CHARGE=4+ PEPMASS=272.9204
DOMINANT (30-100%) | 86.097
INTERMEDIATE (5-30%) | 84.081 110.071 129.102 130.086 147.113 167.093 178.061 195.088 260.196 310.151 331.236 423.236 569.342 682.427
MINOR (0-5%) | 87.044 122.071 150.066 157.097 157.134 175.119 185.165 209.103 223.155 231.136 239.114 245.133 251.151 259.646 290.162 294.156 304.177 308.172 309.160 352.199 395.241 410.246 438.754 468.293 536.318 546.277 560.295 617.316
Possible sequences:
* IVGHLTHALK [confident, 99%]
PTMs: none; Molecular formula: C50H85N15O12; Mass error: +2.1 ppm; Explained intensity: 87%; Backbone bonds with an ion: 8 of 9; Measured neutral mass: 1087.652 Da; Order not fixed by the main ion series: I1-V2
Interpreted peaks: 84.081 immonium K-NH3, 86.097 immonium L/I, 110.071 immonium H, 129.102 y1-H2O, 130.086 y1-NH3, 147.113 y1, 157.097 VG internal, 167.093 GH-CO internal, 185.165 a2, 195.088 GH internal, 209.103 HA internal, 223.155 HL-CO internal, 239.114 TH internal, 251.151 HL internal, 260.196 y2, 294.156 VGH internal, 308.172 GHL internal, 310.151 THA internal, 331.236 y3, 352.199 HLT internal, 410.246 y7++, 423.236 LTHA internal, 438.754 y8++, 468.293 y4, 569.342 y5, 682.427 y6

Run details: The protein sample was treated with trypsin for digestion. Data were collected on Q Exactive.